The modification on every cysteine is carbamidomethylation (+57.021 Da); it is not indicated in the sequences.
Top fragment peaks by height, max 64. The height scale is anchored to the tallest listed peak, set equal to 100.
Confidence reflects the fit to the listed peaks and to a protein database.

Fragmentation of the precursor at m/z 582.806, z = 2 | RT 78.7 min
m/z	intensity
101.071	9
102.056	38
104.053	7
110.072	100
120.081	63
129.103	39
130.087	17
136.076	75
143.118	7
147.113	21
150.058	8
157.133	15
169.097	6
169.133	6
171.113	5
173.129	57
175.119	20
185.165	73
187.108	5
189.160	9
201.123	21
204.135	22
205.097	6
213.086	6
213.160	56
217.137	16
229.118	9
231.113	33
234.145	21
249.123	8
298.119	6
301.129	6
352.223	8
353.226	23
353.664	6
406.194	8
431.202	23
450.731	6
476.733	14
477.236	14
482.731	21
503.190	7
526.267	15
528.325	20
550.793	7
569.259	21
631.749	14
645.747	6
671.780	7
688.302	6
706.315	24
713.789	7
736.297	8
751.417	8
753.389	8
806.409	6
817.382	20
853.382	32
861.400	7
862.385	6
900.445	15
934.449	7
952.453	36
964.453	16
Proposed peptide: IVVFHYSDGK
Confidence: near certain, 99%
Modified residues: none | Theoretical neutral mass: 1163.5975 Da | Explained intensity: 55% | Cleavages seen: 8 of 9 | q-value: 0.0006 | From protein: DNA damage-binding protein 1 (DDB1, Q805F9) | Neutral mass: 1163.597 Da | Stretches of unproven order: S7-D8
Annotation:
147.11: y1
204.14: y2
406.19: y4
569.26: y5
706.32: y6
353.66: y6(2+)
853.38: y7
952.45: y8
476.73: y8(2+)
526.27: y9(2+)
213.16: b2
129.10: y1-18
130.09: y1-17
187.11: y2-17
688.30: y6-18
934.45: y8-18
185.17: a2
301.13: internal HY
503.19: internal HYSD
110.07: Imm-H
120.08: Imm-F
136.08: Imm-Y
477.24: y8(2+)+i

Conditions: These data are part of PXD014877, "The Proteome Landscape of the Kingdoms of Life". A survey of the proteomes of about 100 taxonomically diverse organisms from all kingdoms of life (bacteria, archaea, protists, fungi, plants, animals), measured with one standardized workflow using a microstructured chromatography column. Eukaryotic digests were split into 8 high-pH reversed-phase fractions, while prokaryotes were measured as single runs. The data are used to compare proteome composition across species and to train peptide property prediction. Automated in-StageTip (PreOmics iST) lysis, reduction and alkylation at 95 °C, trypsin/LysC digestion; eukaryotic peptides fractionated into 8 high-pH reversed-phase fractions; nanoLC on uPAC micropillar columns, label-free DDA on Q Exactive HF-X. The peptides result from digestion with trypsin. Fragmentation technique: HCD.